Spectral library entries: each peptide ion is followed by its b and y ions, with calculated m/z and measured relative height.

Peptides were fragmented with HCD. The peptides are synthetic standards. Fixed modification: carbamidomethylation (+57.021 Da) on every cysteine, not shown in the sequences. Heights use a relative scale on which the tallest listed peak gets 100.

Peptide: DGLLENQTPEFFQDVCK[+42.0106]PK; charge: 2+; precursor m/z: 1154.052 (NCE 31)
1436.688 ... 100 "y_11+",
286.140 ... 71 "b_3+",
244.166 ... 37 "y_2+",
574.302 ... 32 "y_4+",
1063.524 ... 24 "y_8+",
673.370 ... 21 "y_5+",
1537.736 ... 19 "y_12+",
414.271 ... 18 "y_3+",
788.397 ... 18 "y_6+",
916.456 ... 17 "y_7+",
1210.593 ... 16 "y_9+",
399.224 ... 15 "b_4+",
528.266 ... 10 "b_5+",
770.368 ... 9 "b_7+",
718.848 ... 8 "y_11++",
871.416 ... 8 "b_8+",
147.113 ... 6 "y_1+",
642.309 ... 5 "b_6+",
1339.635 ... 4 "y_10+",
173.056 ... 2 "b_2+",
1665.794 ... 2 "y_13+",
1779.837 ... 2 "y_14+",
769.371 ... 1 "y_12++"

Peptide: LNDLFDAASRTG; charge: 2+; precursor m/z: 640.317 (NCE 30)
343.161 ... 100 "b_3+",
824.390 ... 97 "y_8+",
677.321 ... 74 "y_7+",
562.294 ... 44 "y_6+",
1052.501 ... 37 "y_10+",
228.134 ... 26 "b_2+",
491.257 ... 23 "y_5+",
937.474 ... 21 "y_9+",
420.220 ... 17 "y_4+",
456.245 ... 9 "b_4+",
1166.544 ... 9 "y_11+",
333.188 ... 4 "y_3+",
177.087 ... 2 "y_2+",
603.314 ... 2 "b_5+",
718.341 ... 2 "b_6+",
412.698 ... 1 "y_8++"

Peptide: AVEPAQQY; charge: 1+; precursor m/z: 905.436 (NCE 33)
606.288 ... 100 "y_5+",
171.113 ... 17 "b_2+",
310.140 ... 16 "y_2+",
182.081 ... 14 "y_1+",
438.198 ... 12 "y_3+",
300.155 ... 9 "b_3+",
596.304 ... 9 "b_6+",
468.245 ... 7 "b_5+",
724.362 ... 7 "b_7+",
735.331 ... 6 "y_6+",
509.235 ... 4 "y_4+"

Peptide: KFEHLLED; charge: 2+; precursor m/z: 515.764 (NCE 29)
449.245 ... 100 "b_7++",
384.724 ... 49 "b_6++",
655.356 ... 42 "b_5+",
263.087 ... 40 "y_2+",
542.272 ... 37 "b_4+",
768.440 ... 36 "b_6+",
328.182 ... 33 "b_5++",
134.045 ... 27 "y_1+",
376.171 ... 13 "y_3+",
405.213 ... 7 "b_3+",
626.314 ... 7 "y_5+",
902.425 ... 7 "y_7+",
271.640 ... 6 "b_4++",
276.171 ... 4 "b_2+",
489.255 ... 4 "y_4+",
897.483 ... 4 "b_7+",
755.357 ... 3 "y_6+"

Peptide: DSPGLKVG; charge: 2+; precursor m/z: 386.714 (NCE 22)
285.684 ... 100 "y_6++",
570.361 ... 25 "y_6+",
203.066 ... 11 "b_2+",
473.308 ... 6 "y_5+",
303.203 ... 2 "y_3+",
329.200 ... 2 "y_7++"

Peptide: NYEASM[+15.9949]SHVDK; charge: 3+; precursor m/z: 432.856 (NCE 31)
410.187 ... 100 "y_7++",
262.140 ... 89 "y_2+",
585.299 ... 83 "y_5+",
147.113 ... 70 "y_1+",
445.705 ... 69 "y_8++",
361.208 ... 57 "y_3+",
366.671 ... 39 "y_6++",
732.334 ... 36 "y_6+",
498.267 ... 35 "y_4+",
819.367 ... 34 "y_7+",
278.114 ... 20 "b_2+",
510.227 ... 17 "y_9++",
890.404 ... 16 "y_8+"

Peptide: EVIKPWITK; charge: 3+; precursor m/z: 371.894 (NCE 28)
644.377 ... 100 "y_5+",
386.739 ... 33 "y_6++",
248.160 ... 18 "y_2+",
361.245 ... 16 "y_3+",
322.692 ... 13 "y_5++",
147.113 ... 12 "y_1+",
547.324 ... 11 "y_4+",
443.281 ... 10 "y_7++",
772.472 ... 6 "y_6+",
181.126 ... 1 "y_3++",
492.816 ... 1 "y_8++"

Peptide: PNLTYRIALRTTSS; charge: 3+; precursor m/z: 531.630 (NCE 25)
748.415 ... 100 "y_13++",
691.394 ... 80 "y_12++",
634.852 ... 41 "y_11++",
212.103 ... 30 "b_2+",
584.328 ... 13 "y_10++",
325.187 ... 8 "b_3+",
106.050 ... 5 "y_1+",
664.362 ... 5 "y_6+",
735.400 ... 4 "y_7+",
193.082 ... 3 "y_2+",
373.203 ... 3 "b_6++",
465.264 ... 3 "b_8++",
744.420 ... 3 "b_13++",
848.484 ... 3 "y_8+",
429.745 ... 2 "b_7++",
502.796 ... 2 "y_9++",
700.904 ... 2 "b_12++",
551.278 ... 1 "y_5+",
745.399 ... 1 "b_6+"

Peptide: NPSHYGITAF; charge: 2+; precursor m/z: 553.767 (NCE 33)
166.086 ... 100 "y_1+",
237.123 ... 32 "y_2+",
769.363 ... 28 "b_7+",
656.279 ... 24 "b_6+",
436.194 ... 12 "b_4+",
599.257 ... 12 "b_5+",
870.410 ... 12 "b_8+",
941.448 ... 8 "b_9+",
212.103 ... 5 "b_2+",
435.709 ... 5 "b_8++",
471.227 ... 5 "b_9++",
338.171 ... 3 "y_3+",
895.431 ... 3 "y_8+",
299.135 ... 2 "b_3+",
328.643 ... 2 "b_6++",
385.185 ... 2 "b_7++",
808.399 ... 2 "y_7+"

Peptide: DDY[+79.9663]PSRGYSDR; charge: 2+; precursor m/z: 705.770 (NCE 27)
590.743 ... 100 "y_9++",
648.256 ... 50 "y_10++",
469.228 ... 24 "y_8++",
175.119 ... 23 "y_1+",
1236.421 ... 16 "b_10+",
597.263 ... 7 "y_5+",
377.178 ... 5 "y_3+",
474.091 ... 5 "b_3+",
814.277 ... 4 "b_6+",
1034.362 ... 4 "b_8+",
290.146 ... 2 "y_2+",
540.241 ... 2 "y_4+",
1121.394 ... 2 "b_9+",
231.061 ... 1 "b_2+",
420.702 ... 1 "y_7++"

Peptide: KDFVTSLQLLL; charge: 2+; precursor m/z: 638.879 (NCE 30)
919.488 ... 100 "b_8+",
1032.572 ... 94 "b_9+",
245.186 ... 42 "y_2+",
791.430 ... 26 "b_7+",
460.248 ... 22 "b_8++",
516.790 ... 16 "b_9++",
678.346 ... 16 "b_6+",
490.266 ... 15 "b_4+",
396.219 ... 11 "b_7++",
591.314 ... 11 "b_5+",
132.102 ... 10 "y_1+",
1145.656 ... 8 "b_10+",
244.129 ... 6 "b_2+",
358.270 ... 4 "y_3+",
391.198 ... 3 "b_3+"